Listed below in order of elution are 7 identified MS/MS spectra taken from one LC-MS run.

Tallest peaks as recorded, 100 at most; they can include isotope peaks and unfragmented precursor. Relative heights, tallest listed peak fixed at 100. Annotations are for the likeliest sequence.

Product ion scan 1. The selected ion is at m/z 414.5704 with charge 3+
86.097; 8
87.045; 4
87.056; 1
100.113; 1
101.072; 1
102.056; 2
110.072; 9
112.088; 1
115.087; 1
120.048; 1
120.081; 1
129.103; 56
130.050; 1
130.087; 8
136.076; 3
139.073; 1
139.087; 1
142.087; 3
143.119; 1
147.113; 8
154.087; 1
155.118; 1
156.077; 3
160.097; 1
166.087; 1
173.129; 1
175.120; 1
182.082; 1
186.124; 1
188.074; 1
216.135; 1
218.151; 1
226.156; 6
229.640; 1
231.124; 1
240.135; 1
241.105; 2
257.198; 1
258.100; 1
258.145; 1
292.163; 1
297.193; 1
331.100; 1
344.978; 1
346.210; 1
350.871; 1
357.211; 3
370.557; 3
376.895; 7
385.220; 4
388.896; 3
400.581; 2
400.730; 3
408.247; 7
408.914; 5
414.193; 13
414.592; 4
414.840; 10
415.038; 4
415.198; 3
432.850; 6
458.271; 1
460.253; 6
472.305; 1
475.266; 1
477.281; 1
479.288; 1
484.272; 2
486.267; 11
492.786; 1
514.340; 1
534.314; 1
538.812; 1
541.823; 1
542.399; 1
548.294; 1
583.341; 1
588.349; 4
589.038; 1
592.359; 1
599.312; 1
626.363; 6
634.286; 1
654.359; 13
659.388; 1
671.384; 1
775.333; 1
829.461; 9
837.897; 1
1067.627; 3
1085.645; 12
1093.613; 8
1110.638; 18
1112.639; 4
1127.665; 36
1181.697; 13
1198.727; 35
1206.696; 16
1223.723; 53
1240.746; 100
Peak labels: 147.113 [y1+] | 346.210 [y3+] | 460.253 [y4+] | 588.349 [y5+] | 659.388 [y6+] | 385.220 [b3+] | 486.267 [b4+] | 292.163 [b5++] | 654.359 [b6+] | 484.272 [b9++] | 129.103 [y1-H2O+] | 130.087 [y1-NH3+] | 258.145 [y2-NH3+] | 475.266 [b9-H2O++] | 458.271 [a4+] | 626.363 [a6+] | 86.097 [Imm-L/I] | 87.056 [Imm-N] | 101.072 [Imm-Q] | 112.088 [Imm-R-NH3]
Possible identities: {"IRDTPAKNAQK": 0.90}

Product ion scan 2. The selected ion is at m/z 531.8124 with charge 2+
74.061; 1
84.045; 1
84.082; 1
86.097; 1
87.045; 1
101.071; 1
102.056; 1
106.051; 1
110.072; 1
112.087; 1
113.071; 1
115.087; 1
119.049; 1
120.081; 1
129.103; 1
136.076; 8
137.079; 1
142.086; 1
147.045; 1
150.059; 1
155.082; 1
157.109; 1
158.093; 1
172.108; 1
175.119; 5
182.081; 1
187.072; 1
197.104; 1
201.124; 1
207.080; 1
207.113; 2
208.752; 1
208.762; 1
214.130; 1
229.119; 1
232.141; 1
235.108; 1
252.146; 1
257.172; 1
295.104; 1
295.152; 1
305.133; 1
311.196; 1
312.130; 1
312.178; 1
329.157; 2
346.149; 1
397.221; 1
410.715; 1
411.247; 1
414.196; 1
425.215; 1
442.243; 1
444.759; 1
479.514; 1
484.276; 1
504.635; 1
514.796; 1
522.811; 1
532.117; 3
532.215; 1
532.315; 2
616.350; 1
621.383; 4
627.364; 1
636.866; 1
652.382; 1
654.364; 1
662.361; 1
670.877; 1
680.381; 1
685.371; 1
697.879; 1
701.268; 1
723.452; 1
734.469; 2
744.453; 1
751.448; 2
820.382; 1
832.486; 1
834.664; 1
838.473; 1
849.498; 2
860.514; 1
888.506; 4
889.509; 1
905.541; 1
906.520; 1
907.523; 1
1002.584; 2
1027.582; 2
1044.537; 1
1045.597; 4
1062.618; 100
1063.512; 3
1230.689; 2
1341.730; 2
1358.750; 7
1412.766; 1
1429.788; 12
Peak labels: 175.119 [y1+] | 312.178 [y2+] | 411.247 [y3+] | 621.383 [y5+] | 311.196 [y5++] | 734.469 [y6+] | 849.498 [y7+] | 214.130 [b2+] | 329.157 [b3+] | 442.243 [b4+] | 652.382 [b6+] | 751.448 [b7+] | 888.506 [b8+] | 444.759 [b8++] | 157.109 [y1-H2O+] | 158.093 [y1-NH3+] | 295.152 [y2-NH3+] | 197.104 [b2-NH3+] | 312.130 [b3-NH3+] | 425.215 [b4-NH3+] | 723.452 [a7+] | 860.514 [a8+] | 522.811 [parent-H2O++] | 1062.618 [parent+] | 86.097 [Imm-L/I] | 110.072 [Imm-H] | 112.087 [Imm-R-NH3] | 889.509 [b8+ isotope]
Possible identities: {"GRDIPIVHR": 0.90}

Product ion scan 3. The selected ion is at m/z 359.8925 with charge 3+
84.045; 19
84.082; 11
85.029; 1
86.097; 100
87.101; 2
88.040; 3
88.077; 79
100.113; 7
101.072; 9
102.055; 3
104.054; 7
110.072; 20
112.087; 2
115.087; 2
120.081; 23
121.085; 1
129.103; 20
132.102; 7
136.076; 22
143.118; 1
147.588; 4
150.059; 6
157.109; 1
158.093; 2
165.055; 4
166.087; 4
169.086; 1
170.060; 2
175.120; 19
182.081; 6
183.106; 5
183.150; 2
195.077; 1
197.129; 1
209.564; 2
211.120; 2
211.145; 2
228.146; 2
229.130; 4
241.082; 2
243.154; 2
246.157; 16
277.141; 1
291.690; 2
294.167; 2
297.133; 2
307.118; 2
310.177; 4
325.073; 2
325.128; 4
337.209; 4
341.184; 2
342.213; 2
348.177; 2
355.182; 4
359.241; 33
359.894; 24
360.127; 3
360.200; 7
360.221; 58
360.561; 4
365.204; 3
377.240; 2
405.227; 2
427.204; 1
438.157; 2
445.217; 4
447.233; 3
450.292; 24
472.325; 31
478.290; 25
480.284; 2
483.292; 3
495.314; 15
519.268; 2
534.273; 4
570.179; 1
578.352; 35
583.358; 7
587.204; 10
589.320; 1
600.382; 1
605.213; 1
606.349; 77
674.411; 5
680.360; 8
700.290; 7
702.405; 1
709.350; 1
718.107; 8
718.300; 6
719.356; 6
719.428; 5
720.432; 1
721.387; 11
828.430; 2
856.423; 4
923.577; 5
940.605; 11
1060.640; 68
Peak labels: 175.120 [y1+] | 246.157 [y2+] | 472.325 [y4+] | 600.382 [y5+] | 940.605 [y8+] | 294.167 [b2+] | 147.588 [b2++] | 365.204 [b3+] | 183.106 [b3++] | 478.290 [b4+] | 606.349 [b5+] | 719.428 [b6+] | 157.109 [y1-H2O+] | 158.093 [y1-NH3+] | 228.146 [y2-H2O+] | 229.130 [y2-NH3+] | 342.213 [y3-NH3+] | 583.358 [y5-NH3+] | 923.577 [y8-NH3+] | 277.141 [b2-NH3+] | 348.177 [b3-NH3+] | 589.320 [b5-NH3+] | 702.405 [b6-NH3+] | 337.209 [a3+] | 450.292 [a4+] | 578.352 [a5+] | 359.894 [parent+++] | 84.045 [Imm-Q-NH3] | 86.097 [Imm-L/I] | 101.072 [Imm-Q] | 110.072 [Imm-H] | 112.087 [Imm-R-NH3] | 87.101 [Imm-L/I isotope] | 720.432 [b6+ isotope]
Possible identities: {"HRALQIIAR": 0.99}

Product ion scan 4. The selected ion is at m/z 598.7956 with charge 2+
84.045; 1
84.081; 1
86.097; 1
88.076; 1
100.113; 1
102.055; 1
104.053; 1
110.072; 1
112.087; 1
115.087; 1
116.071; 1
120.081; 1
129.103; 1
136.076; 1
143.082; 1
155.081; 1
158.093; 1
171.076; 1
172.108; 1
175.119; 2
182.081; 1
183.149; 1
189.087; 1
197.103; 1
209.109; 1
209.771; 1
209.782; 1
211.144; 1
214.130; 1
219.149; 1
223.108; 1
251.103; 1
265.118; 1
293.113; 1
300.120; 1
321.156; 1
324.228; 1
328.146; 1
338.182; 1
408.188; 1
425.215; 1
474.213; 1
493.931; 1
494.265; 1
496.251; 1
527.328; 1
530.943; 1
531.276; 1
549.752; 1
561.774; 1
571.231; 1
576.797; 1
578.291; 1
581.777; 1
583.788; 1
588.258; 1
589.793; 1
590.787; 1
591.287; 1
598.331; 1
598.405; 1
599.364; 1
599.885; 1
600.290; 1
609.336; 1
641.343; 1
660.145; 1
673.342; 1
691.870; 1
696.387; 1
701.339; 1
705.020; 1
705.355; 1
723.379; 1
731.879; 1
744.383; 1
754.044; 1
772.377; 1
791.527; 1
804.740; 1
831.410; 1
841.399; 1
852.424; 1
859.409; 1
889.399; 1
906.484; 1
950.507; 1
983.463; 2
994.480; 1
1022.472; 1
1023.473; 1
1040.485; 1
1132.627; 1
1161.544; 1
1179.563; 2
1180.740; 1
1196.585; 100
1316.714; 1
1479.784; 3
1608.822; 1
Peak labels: 175.119 [y1+] | 338.182 [y2+] | 425.215 [y3+] | 496.251 [y4+] | 609.336 [y5+] | 723.379 [y6+] | 852.424 [y7+] | 983.463 [y8+] | 214.130 [b2+] | 474.213 [b4+] | 588.258 [b5+] | 701.339 [b6+] | 772.377 [b7+] | 859.409 [b8+] | 1022.472 [b9+] | 158.093 [y1-NH3+] | 321.156 [y2-NH3+] | 408.188 [y3-NH3+] | 561.774 [y9-NH3++] | 197.103 [b2-NH3+] | 328.146 [b3-NH3+] | 571.231 [b5-NH3+] | 841.399 [b8-H2O+] | 673.342 [a6+] | 744.383 [a7+] | 831.410 [a8+] | 994.480 [a9+] | 589.793 [parent-H2O++] | 1196.585 [parent+] | 84.045 [Imm-E-H2O] | 86.097 [Imm-L/I] | 102.055 [Imm-E] | 104.053 [Imm-M] | 112.087 [Imm-R-NH3] | 136.076 [Imm-Y] | 1023.473 [b9+ isotope]
Possible identities: {"GRMENLASYR": 0.90}

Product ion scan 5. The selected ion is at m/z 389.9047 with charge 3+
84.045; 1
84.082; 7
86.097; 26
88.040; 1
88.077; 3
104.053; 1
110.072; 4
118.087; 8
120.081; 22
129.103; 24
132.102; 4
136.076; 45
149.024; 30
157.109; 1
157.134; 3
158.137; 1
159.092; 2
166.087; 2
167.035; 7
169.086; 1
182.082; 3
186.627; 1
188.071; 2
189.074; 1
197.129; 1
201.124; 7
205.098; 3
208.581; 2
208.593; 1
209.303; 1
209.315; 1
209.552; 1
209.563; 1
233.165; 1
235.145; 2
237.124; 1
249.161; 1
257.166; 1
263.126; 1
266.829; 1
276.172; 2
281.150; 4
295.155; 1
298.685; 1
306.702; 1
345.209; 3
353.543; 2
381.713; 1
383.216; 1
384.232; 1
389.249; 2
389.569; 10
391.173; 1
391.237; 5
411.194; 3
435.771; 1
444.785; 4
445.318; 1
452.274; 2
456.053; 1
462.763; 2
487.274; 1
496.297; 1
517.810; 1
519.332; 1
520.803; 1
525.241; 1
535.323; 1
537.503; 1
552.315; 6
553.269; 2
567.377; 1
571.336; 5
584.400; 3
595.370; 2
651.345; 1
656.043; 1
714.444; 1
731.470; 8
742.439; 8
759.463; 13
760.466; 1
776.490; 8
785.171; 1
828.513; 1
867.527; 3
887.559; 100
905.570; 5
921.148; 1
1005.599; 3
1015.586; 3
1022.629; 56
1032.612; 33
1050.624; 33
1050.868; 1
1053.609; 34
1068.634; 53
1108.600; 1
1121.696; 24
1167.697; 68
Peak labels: 118.087 [y1+] | 281.150 [y2+] | 157.109 [b2++] | 257.166 [b4++] | 306.702 [b5++] | 759.463 [b6+] | 887.559 [b7+] | 1050.624 [b8+] | 391.237 [y3-H2O+] | 496.297 [b4-NH3+] | 595.370 [b5-NH3+] | 742.439 [b6-NH3+] | 435.771 [b7-NH3++] | 1032.612 [b8-H2O+] | 731.470 [a6+] | 1022.629 [a8+] | 384.232 [parent-NH3+++] | 1167.697 [parent+] | 201.124 [internal IS] | 276.172 [internal FK] | 84.082 [Imm-K-NH3] | 86.097 [Imm-L/I] | 120.081 [Imm-F] | 136.076 [Imm-Y] | 760.466 [b6+ isotope]
Possible identities: {"RRISVFKYV": 0.99}

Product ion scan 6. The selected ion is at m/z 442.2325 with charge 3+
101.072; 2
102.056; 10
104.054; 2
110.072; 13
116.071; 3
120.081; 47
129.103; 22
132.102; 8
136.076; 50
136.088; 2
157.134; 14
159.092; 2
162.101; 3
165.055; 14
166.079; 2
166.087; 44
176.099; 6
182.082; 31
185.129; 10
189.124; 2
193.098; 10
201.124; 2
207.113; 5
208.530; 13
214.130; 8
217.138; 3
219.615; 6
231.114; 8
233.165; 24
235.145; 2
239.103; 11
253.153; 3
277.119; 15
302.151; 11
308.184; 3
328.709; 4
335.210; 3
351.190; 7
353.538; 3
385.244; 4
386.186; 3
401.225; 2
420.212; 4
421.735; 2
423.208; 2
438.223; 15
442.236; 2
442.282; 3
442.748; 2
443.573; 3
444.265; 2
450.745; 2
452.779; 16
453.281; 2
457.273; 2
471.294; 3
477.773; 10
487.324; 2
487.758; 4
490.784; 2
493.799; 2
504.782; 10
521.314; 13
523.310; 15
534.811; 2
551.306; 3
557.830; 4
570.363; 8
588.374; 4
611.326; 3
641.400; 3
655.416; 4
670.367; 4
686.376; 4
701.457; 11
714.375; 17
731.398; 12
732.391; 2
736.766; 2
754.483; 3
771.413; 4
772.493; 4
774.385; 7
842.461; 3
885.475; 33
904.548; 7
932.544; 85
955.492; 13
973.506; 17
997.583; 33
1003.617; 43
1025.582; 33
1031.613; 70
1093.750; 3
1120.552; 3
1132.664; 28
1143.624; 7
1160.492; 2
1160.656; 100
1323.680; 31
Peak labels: 182.082 [y1+] | 239.103 [y2+] | 611.326 [y5+] | 774.385 [y6+] | 487.758 [y8++] | 214.130 [b2+] | 351.190 [b3+] | 176.099 [b3++] | 438.223 [b4+] | 219.615 [b4++] | 551.306 [b5+] | 714.375 [b6+] | 842.461 [b7+] | 421.735 [b7++] | 973.506 [b8+] | 420.212 [b4-H2O+] | 955.492 [b8-H2O+] | 523.310 [a5+] | 686.376 [a6+] | 442.236 [parent+++] | 104.054 [Imm-M] | 110.072 [Imm-H] | 136.076 [Imm-Y]
Possible identities: {"GRHSLYKMLGY": 0.99}

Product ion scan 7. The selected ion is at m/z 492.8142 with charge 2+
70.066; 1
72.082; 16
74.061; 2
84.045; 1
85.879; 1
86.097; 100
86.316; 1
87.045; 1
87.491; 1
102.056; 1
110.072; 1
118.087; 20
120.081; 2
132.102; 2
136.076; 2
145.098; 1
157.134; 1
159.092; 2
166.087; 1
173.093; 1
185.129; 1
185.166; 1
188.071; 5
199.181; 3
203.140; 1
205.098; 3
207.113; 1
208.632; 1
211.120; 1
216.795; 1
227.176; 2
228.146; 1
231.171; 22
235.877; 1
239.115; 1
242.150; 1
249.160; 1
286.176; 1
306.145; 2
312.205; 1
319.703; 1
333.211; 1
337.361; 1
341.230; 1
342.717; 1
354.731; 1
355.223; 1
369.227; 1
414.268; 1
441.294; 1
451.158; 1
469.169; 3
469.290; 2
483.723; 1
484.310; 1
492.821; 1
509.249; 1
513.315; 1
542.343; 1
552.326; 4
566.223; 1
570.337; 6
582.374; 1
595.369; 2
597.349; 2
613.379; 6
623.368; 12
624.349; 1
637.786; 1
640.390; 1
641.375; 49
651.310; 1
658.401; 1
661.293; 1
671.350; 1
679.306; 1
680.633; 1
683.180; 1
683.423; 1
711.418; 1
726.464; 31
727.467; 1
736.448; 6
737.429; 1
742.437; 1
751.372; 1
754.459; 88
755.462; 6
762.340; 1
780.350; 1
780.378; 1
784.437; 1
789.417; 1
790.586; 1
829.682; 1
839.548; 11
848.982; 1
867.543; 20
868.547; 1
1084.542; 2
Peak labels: 118.087 [y1+] | 231.171 [y2+] | 228.146 [b2+] | 341.230 [b3+] | 469.290 [b4+] | 570.337 [b5+] | 641.375 [b6+] | 754.459 [b7+] | 867.543 [b8+] | 211.120 [b2-NH3+] | 552.326 [b5-H2O+] | 623.368 [b6-H2O+] | 624.349 [b6-NH3+] | 736.448 [b7-H2O+] | 737.429 [b7-NH3+] | 441.294 [a4+] | 542.343 [a5+] | 613.379 [a6+] | 726.464 [a7+] | 839.548 [a8+] | 145.098 [internal TA-CO] | 157.134 [internal AL-CO] | 173.093 [internal TA] | 185.129 [internal AL] | 199.181 [internal LL-CO] | 227.176 [internal LL] | 242.150 [internal LQ] | 286.176 [internal TAL] | 72.082 [Imm-V] | 74.061 [Imm-T] | 84.045 [Imm-Q-NH3] | 86.097 [Imm-L/I] | 727.467 [a7+ isotope] | 755.462 [b7+ isotope] | 868.547 [b8+ isotope]
Possible identities: {"ARLQTALLV": 0.99}

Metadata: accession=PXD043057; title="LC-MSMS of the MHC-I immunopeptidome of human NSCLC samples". The sample comes from Homo sapiens. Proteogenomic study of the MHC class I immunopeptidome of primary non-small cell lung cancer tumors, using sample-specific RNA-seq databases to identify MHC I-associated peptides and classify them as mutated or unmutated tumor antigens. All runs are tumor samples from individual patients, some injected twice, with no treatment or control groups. Recorded for this sample: material: lung tumor tissue; clinical group: non-small cell lung carcinoma; extract: MHC class I immunoprecipitation (W6/32), eluted peptides. Proteolytic digestion was not part of the sample preparation. Run on orbitrap.